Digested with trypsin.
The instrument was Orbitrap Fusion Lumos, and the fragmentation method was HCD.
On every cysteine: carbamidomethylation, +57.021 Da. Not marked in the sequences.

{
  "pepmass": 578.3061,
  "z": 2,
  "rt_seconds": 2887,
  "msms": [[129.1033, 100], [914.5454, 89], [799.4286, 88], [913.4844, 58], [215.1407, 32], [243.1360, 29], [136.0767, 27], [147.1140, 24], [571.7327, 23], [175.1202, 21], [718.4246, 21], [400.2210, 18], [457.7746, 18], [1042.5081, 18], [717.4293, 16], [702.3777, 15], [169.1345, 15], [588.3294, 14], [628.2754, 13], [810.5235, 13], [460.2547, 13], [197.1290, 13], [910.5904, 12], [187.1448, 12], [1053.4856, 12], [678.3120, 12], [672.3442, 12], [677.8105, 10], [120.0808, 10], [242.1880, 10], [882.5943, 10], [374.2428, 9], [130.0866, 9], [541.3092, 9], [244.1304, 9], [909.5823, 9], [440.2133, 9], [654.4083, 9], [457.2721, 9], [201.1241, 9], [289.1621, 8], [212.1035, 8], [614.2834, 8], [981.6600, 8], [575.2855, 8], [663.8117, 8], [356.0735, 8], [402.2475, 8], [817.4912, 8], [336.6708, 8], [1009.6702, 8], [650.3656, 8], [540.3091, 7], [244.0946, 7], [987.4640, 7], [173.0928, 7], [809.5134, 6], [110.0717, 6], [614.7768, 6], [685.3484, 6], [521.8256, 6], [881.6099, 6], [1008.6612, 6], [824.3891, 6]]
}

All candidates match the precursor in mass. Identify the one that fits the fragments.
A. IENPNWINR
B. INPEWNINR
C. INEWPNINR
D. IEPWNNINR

The answer is IENPNWINR, option A.

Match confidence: 99%
Annotated peaks: 175.1202: y1; 215.1407: a2; 243.1360: b2; 289.1621: y2; 400.2210: y6(2+); 402.2475: y3; 588.3294: y4; 685.3484: y5-NH3; 702.3777: y5; 799.4286: y6; 913.4844: y7; 1042.5081: y8